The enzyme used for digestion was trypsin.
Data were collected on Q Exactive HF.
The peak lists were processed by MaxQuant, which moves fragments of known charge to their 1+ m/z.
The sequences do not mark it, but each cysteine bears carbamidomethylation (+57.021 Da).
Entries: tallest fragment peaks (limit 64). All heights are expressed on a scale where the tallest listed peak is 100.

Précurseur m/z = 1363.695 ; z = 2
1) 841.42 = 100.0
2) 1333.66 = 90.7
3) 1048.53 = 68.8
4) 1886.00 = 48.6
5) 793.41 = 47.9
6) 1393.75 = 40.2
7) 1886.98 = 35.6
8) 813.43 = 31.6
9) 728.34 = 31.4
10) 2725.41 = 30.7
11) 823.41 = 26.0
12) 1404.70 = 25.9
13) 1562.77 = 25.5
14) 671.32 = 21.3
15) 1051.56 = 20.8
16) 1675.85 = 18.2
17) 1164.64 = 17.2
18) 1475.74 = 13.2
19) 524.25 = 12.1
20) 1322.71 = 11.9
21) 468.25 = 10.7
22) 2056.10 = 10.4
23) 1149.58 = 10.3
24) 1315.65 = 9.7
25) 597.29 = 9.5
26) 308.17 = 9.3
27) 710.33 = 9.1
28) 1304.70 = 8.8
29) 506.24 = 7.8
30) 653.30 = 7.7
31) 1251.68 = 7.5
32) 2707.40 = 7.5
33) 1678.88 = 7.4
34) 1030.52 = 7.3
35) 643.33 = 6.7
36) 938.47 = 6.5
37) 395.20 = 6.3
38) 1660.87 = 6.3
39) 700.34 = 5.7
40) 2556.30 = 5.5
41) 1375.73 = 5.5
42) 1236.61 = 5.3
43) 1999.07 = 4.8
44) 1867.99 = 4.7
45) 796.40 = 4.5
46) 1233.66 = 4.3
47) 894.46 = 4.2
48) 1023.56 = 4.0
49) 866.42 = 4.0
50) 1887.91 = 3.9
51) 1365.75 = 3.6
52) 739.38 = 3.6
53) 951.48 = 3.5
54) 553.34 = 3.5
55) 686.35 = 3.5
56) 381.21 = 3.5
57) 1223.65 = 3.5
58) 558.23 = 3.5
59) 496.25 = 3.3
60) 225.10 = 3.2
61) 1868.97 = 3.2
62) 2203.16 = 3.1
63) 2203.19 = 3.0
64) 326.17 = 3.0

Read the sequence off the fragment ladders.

Taking the precursor at m/z 1363.695 with its charge of 2+, we get a neutral mass of 2725.375 Da.

y ions: C-terminus first, starting mass water plus a proton (19.018):
y ion 381.21: +362.19 = a gap (residues unknown)
y ion 468.25: +87.04 = S
y ion 597.29: +129.04 = E
y ion 793.41: +196.12 = tentatively P + V, order unknown
y ion 894.46: +101.05 = T
y ion 951.48: +57.02 = G
y ion 1048.53: +97.05 = P
y ion 1149.58: +101.05 = T
y ion 1236.61: +87.03 = S
y ion 1333.66: +97.05 = P
y ion 1404.70: +71.04 = A
y ion 1475.74: +71.04 = A
y ion 1562.77: +87.03 = S
y ion 1675.85: +113.08 = L/I
y ion 1886.00: +210.15 = tentatively L/I + P, order unknown
y ion 1999.07: +113.07 = L/I
y ion 2056.10: +57.03 = G
y ion 2203.16: +147.06 = F
y ion 2556.30: +353.14 = a gap (residues unknown)
Spacing between the final y ion and MH+: 170.08 = a gap (residues unknown)

b ladder (N-terminus first), start = proton (1.007):
b ion 308.17: +307.16 = a gap (residues unknown)
b ion 395.20: +87.03 = S
b ion 524.25: +129.05 = E
b ion 671.32: +147.07 = F
b ion 728.34: +57.02 = G
b ion 841.42: +113.08 = L/I
b ion 938.47: +97.05 = P
b ion 1051.56: +113.09 = L/I
b ion 1164.64: +113.08 = L/I
b ion 1251.68: +87.04 = S
b ion 1322.71: +71.03 = A
b ion 1393.75: +71.04 = A
b ion 1678.88: +285.13 = tentatively E + R, or V + W, order unknown

Across the two ladders, b 308.17 to the complement of y 2556.30: 137.08 = H

Reading, N- to C-terminus: <170.08>HSEFGLPLLSAAPSTPGT<196.12>ES<362.19> (unresolved stretches are given as masses). L is written for L/I.

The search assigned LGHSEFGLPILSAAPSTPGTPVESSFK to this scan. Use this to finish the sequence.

The gap of 170.08 is LG, calculated 170.106.
The gap of 196.12 is PV, calculated 196.121.
The gap of 362.19 is SFK, calculated 362.195.
Its calculated mass is 2725.396 Da, and the precursor gives 2725.375.

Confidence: very strong, 99%
Fragment matches:
- 225.10: internal HS
- 308.17: b3
- 326.17: internal PVE
- 381.21: y3
- 395.20: b4
- 468.25: y4
- 506.24: b5-H2O
- 524.25: b5
- 553.34: internal PILSAA
- 597.29: y5
- 653.30: b6-H2O
- 671.32: b6
- 700.34: a7
- 710.33: b7-H2O
- 728.34: b7
- 793.41: y7
- 813.43: a8
- 823.41: b8-H2O
- 841.42: b8
- 894.46: y8
- 938.47: b9
- 951.48: y9
- 1023.56: a10
- 1030.52: y10-H2O
- 1048.53: y10
- 1051.56: b10
- 1149.58: y11
- 1164.64: b11
- 1233.66: b12-H2O
- 1236.61: y12
- 1251.68: b12
- 1304.70: b13-H2O
- 1315.65: y13-H2O
- 1322.71: b13
- 1333.66: y13
- 1365.75: a14
- 1375.73: b14-H2O
- 1393.75: b14
- 1404.70: y14
- 1475.74: y15
- 1562.77: y16
- 1660.87: b17-H2O
- 1675.85: y17
- 1678.88: b17
- 1867.99: y19-H2O
- 1868.97: y19-NH3
- 1886.00: y19
- 1999.07: y20
- 2056.10: y21
- 2203.16: y22
- 2556.30: y25